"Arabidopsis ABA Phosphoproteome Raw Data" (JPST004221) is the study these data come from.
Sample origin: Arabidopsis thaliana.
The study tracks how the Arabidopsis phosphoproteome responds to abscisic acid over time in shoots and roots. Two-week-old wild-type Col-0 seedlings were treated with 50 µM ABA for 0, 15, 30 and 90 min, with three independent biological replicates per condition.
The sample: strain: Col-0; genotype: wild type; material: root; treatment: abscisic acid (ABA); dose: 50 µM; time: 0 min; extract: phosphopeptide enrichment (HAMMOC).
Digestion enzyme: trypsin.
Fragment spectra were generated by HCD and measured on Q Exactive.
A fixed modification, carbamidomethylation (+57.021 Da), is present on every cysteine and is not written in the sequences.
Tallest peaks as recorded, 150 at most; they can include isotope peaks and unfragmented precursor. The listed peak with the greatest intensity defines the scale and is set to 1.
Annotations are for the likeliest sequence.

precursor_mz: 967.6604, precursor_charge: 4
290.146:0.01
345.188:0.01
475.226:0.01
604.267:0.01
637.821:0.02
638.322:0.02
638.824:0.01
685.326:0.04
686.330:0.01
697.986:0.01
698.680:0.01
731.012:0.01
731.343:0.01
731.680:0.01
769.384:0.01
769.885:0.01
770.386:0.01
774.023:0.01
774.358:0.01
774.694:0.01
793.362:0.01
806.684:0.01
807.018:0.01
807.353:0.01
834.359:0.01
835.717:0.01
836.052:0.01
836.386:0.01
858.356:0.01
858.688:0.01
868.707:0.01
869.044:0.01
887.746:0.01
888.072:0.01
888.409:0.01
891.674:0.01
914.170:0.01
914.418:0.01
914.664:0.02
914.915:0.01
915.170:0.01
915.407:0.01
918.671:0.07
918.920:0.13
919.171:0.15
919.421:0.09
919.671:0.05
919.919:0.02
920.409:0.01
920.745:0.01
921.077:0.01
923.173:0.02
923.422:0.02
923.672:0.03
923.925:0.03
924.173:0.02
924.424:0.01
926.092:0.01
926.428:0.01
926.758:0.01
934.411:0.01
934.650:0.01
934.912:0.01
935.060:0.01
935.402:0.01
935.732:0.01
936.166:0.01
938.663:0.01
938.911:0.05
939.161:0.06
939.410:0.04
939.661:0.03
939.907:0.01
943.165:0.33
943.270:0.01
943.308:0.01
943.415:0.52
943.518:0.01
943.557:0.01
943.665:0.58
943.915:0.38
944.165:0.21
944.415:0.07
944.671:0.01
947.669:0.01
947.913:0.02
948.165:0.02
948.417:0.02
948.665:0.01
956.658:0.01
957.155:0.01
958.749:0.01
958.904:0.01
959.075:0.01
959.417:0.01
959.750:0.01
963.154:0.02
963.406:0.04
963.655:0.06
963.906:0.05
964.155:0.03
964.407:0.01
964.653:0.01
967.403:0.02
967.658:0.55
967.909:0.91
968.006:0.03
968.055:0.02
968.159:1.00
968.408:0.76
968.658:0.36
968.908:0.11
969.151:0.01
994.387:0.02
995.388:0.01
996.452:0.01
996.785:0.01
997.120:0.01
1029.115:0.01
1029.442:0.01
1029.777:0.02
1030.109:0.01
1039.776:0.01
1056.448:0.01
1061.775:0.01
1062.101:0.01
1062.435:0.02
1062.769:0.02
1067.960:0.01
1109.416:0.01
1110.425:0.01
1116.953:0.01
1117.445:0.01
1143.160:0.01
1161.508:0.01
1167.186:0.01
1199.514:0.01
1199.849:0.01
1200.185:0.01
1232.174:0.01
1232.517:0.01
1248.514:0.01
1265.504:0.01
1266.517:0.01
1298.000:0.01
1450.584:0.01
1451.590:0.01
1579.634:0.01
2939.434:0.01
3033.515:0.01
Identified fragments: y2 (290.15) | b3 (345.19) | y4 (475.23) | y5 (604.27) | b12(2+) (637.82) | b12(2+)+i (638.32) | b12(2+)+2i (638.82) | b6 (685.33) | b6+i (686.33) | b15-H3PO4(2+) (769.38) | b15-H3PO4(2+)+i (769.89) | b15-H3PO4(2+)+2i (770.39) | b22(3+) (806.68) | b22(3+)+i (807.02) | b22(3+)+2i (807.35) | y7 (834.36) | b26(3+) (920.41) | b26(3+)+i (920.75) | b26(3+)+2i (921.08) | p-H3PO4(4+) (943.17) | p-H3PO4(4+)+i (943.42) | p-H3PO4(4+)+2i (943.67) | p-H3PO4(4+)+3i (943.92) | b27(3+) (958.75) | b27(3+)+i (959.08) | b27(3+)+2i (959.42) | b27(3+)+3i (959.75) | p-H2O(4+) (963.15) | p-NH3(4+) (963.41) | p-NH3(4+)+i (963.66) | p-NH3(4+)+2i (963.91) | p-NH3(4+)+3i (964.16) | p(4+) (967.66) | p(4+)+i (967.91) | p(4+)+2i (968.16) | p(4+)+3i (968.41) | y8 (994.39) | y8+i (995.39) | y29(3+) (1061.78) | y29(3+)+i (1062.10) | y29(3+)+2i (1062.44) | y29(3+)+3i (1062.77) | y20-H3PO4(2+) (1067.96) | y9 (1109.42) | y9+i (1110.43) | y20(2+) (1116.95) | y20(2+)+i (1117.45) | y23-H3PO4(2+) (1248.51) | y11 (1265.50) | y11+i (1266.52) | y13 (1450.58) | y13+i (1451.59) | y14 (1579.63)
Best candidate: STRPQDAGPHARPPS[+79.9663]SSGRS[+79.9663]VEGQGVDCTEEANDR - 15%; else STRPQDAGPHARPPS[+79.9663]S[+79.9663]SGRSVEGQGVDCTEEANDR - 15%; else STRPQDAGPHARPPS[+79.9663]SS[+79.9663]GRSVEGQGVDCTEEANDR - 15%; else other - 55%
The site of the modification is ambiguous.
Observed mass: 3866.612 Da